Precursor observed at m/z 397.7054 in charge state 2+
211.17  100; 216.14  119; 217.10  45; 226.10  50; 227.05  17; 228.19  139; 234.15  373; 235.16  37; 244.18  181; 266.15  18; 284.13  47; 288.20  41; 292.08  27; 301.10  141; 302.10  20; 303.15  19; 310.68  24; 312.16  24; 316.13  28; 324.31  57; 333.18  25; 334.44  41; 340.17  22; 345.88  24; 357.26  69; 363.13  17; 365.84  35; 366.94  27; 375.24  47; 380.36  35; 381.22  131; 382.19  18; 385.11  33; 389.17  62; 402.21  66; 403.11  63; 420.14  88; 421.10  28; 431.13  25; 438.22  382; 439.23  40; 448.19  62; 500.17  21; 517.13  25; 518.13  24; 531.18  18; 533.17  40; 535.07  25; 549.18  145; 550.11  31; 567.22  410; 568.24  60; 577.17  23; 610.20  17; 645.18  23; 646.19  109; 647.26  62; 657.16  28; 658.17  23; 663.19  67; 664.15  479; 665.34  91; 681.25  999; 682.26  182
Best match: INEGFSK - 0.99
Modifications: none | Precursor mass error: -1.0 ppm | Share of listed intensity explained: 58%
Fragment matches:
211.17  100 = b2-NH3; 216.14  119 = y2-H2O; 217.10  45 = unknown; 226.10  50 = unknown; 227.05  17 = unknown; 228.19  139 = b2; 234.15  373 = y2; 235.16  37 = unknown; 244.18  181 = unknown; 266.15  18 = unknown; 284.13  47 = unknown; 288.20  41 = unknown; 292.08  27 = unknown; 301.10  141 = unknown; 302.10  20 = unknown; 303.15  19 = unknown; 310.68  24 = unknown; 312.16  24 = unknown; 316.13  28 = unknown; 324.31  57 = unknown; 333.18  25 = unknown; 334.44  41 = unknown; 340.17  22 = b3-NH3; 345.88  24 = unknown; 357.26  69 = b3; 363.13  17 = unknown; 365.84  35 = unknown; 366.94  27 = unknown; 375.24  47 = unknown; 380.36  35 = unknown; 381.22  131 = y3; 382.19  18 = y3 M+1; 385.11  33 = unknown; 389.17  62 = unknown; 402.21  66 = unknown; 403.11  63 = unknown; 420.14  88 = y4-H2O; 421.10  28 = y4-H2O M+1; 431.13  25 = unknown; 438.22  382 = y4; 439.23  40 = y4 M+1; 448.19  62 = unknown; 500.17  21 = unknown; 517.13  25 = unknown; 518.13  24 = unknown; 531.18  18 = unknown; 533.17  40 = unknown; 535.07  25 = unknown; 549.18  145 = y5-H2O; 550.11  31 = y5-H2O M+1; 567.22  410 = y5; 568.24  60 = y5 M+1; 577.17  23 = unknown; 610.20  17 = unknown; 645.18  23 = unknown; 646.19  109 = unknown; 647.26  62 = unknown; 657.16  28 = unknown; 658.17  23 = unknown; 663.19  67 = unknown; 664.15  479 = unknown; 665.34  91 = unknown; 681.25  999 = y6; 682.26  182 = y6 M+1

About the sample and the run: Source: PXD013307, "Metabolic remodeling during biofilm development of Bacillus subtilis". Source species: Bacillus subtilis subsp. subtilis NCIB 3610 = ATCC 6051 = DSM 10. The sample: strain: NCIB 3610; material: pellicle biofilm cells; time: 28 h. Proteins were subjected to digestion with trypsin. Frag. method: HCD. MS2 resolution: low (0.5 m/z tolerance).